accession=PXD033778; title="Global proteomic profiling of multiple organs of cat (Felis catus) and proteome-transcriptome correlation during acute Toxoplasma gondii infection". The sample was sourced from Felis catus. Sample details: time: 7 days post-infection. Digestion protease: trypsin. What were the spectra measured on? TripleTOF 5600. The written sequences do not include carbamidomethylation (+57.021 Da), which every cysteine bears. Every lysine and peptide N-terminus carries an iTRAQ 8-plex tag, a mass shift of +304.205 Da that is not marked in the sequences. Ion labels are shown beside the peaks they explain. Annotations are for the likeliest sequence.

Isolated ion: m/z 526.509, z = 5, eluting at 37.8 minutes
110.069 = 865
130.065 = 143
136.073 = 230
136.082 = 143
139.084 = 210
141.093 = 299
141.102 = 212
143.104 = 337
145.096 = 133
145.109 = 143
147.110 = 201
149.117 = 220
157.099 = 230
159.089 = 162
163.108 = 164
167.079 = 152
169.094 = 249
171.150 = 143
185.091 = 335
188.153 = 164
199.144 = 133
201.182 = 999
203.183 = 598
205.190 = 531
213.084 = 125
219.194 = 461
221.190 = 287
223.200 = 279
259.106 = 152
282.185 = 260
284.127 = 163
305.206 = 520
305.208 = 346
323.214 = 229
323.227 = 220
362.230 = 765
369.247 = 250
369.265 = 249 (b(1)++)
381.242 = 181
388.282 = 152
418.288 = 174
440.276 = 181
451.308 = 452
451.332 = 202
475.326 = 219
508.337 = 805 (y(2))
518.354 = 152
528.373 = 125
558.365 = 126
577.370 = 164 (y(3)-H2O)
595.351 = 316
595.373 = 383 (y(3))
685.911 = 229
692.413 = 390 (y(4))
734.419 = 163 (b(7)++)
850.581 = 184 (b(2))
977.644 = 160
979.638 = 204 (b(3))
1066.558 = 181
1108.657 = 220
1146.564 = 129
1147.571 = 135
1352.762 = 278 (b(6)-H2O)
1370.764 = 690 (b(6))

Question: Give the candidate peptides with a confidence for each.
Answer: KLEEFDPAIVVSPSGK (0.99)

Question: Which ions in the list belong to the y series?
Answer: y2, y3 and y4.

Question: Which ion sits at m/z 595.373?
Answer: m/z 595.373, ion y(3), the last 3 residues (SGK), charge 1+.